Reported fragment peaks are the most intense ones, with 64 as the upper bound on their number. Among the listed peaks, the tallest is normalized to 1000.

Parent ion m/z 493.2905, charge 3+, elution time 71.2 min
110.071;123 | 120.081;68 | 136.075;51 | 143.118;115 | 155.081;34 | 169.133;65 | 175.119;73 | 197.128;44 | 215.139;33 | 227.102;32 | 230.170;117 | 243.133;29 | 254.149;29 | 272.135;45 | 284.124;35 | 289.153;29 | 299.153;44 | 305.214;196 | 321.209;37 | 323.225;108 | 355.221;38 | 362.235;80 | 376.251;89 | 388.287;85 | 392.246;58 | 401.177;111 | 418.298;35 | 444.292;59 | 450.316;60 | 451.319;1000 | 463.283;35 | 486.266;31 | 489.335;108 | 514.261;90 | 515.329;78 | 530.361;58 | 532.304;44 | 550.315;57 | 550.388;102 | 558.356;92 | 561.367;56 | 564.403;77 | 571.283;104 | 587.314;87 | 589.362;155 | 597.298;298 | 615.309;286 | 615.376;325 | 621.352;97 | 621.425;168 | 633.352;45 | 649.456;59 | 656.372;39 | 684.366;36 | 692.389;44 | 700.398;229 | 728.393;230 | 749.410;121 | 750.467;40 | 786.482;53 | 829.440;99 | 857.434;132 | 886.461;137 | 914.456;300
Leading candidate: RDELTLEGIK(tmtpro) [99%]
Modified residues: a TMTpro tag on K10
Formula: C58[13C]7H113N15[15N]2O21
Monoisotopic mass: 1476.8472 Da
Precursor error: +1.6 ppm
Explained intensity: 54%
Measured neutral mass: 1476.850 Da
Residues whose order the peaks leave open: R1-D2
Peak assignments:
ion	m/z
internal-LT-H2O	197.128
internal-LT	215.139
internal-EL	243.133
b2	272.135
b5-H2O++	299.153
whole tag	305.214
b3	401.177
y1	451.319
a4	486.266
b4	514.261
y2	564.403
a5	587.314
b5-H2O	597.298
b5	615.309
y3	621.425
a6	700.398
b6	728.393
y4	750.467
a7	829.440
b7	857.434
a8	886.461
b8	914.456

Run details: The biological material was derived from Mus musculus. Experimental condition: material: chondrocytes; extract: total protein (unenriched); fraction: 05. The digesting enzyme was trypsin. Acquisition was done on Orbitrap Fusion Lumos.